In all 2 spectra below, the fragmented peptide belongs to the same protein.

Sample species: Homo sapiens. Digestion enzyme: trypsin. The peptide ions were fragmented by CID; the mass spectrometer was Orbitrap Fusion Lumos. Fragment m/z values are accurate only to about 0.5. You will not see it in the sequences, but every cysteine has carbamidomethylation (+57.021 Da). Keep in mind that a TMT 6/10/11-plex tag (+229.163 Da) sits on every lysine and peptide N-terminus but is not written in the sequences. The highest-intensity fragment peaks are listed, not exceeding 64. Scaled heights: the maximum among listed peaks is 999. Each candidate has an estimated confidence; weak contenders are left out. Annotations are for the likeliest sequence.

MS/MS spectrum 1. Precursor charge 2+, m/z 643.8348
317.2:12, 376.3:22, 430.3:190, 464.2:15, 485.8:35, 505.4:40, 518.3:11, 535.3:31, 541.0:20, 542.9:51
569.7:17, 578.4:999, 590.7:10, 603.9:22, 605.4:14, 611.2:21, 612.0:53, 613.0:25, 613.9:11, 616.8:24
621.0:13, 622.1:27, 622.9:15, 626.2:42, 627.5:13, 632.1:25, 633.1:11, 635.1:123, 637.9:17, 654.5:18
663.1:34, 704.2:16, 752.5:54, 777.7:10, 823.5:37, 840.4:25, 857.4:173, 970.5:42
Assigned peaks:
430.3: b2+
857.4: y8+
635.1: precursor-H2O++
752.5: b5+
970.5: b7+
823.5: b6+
535.3: y5+
840.4: y8-NH3+
464.2: y4+
317.2: y3+
Rank 1: AEPPQAM[Oxidation]NAL, probability 99%

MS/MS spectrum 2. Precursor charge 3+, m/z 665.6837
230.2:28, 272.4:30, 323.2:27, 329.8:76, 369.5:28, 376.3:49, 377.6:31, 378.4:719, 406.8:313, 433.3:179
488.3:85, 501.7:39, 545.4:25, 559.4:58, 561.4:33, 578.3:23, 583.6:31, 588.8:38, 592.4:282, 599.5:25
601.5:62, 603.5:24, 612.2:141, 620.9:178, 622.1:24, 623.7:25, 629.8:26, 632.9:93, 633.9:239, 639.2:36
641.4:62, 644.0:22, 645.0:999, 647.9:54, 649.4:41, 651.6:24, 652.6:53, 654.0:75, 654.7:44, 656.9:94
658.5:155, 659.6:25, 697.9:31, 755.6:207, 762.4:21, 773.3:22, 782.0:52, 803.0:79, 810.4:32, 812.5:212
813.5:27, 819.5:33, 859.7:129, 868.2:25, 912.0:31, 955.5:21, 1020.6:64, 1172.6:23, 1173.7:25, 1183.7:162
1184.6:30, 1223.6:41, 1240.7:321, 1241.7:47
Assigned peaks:
378.4: y5++
1240.7: b9+
406.8: y6++
592.4: b8++
812.5: y6+
755.6: y5+
433.3: y2+
620.9: b9++
1183.7: b8+
658.5: y4+
612.2: b9-H2O++
488.3: y7++
329.8: y4++
1020.6: b7+
559.4: b3+
782.0: b12++
376.3: y1+
1241.7: b9+ M+1
588.8: y9++
819.5: b5+
561.4: y3+
810.4: b13++
1184.6: b8+ M+1
813.5: y6+ M+1
545.4: y8++
659.6: y4+ M+1
762.4: y12++
Rank 1: NQSPYSNYGPPQGK, probability 99%

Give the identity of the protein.
Interleukin enhancer-binding factor 3 (ILF3, Q12906).

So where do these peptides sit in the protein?
AEPPQAMNAL (397-406), NQSPYSNYGPPQGK (760-773).

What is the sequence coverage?
The covered part amounts to 24 of 894 residues (3%).